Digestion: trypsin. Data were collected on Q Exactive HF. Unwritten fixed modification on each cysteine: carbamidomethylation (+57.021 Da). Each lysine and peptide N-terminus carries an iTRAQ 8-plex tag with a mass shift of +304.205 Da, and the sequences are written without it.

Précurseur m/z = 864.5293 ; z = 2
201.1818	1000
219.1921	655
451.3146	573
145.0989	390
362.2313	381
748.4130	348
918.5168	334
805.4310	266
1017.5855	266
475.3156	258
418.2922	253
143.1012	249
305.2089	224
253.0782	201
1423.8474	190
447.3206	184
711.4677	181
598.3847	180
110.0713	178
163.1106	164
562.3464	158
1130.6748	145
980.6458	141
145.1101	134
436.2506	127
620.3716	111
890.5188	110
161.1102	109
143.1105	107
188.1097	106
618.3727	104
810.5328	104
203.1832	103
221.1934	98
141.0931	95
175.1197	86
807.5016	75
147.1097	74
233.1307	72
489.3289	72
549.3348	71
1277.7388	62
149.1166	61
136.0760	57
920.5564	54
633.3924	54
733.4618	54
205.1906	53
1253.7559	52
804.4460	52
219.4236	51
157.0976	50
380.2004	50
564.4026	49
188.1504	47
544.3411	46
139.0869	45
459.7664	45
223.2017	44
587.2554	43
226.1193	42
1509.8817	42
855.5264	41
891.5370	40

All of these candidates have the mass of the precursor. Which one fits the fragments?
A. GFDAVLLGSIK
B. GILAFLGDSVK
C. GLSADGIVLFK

GLSADGIVLFK, option C. Series b and y, matched ions: 4 for A, 5 for B and 16 for C.

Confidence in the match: 99%
Ion assignments: y1 = 451.3146; y2 = 598.3847; y3 = 711.4677; y4 = 810.5328; y6 = 980.6458; y9 = 1253.7559; b1 = 362.2313; b2 = 475.3156; b3 = 562.3464; b4 = 633.3924; b5 = 748.4130; b6 = 805.4310; b7 = 918.5168; b8 = 1017.5855; b9 = 1130.6748; b10 = 1277.7388; y9-H2O 2+ = 618.3727; b3-H2O = 544.3411; a2 = 447.3206; a7 = 890.5188; p-H2O 2+ = 855.5264; tag ion = 305.2089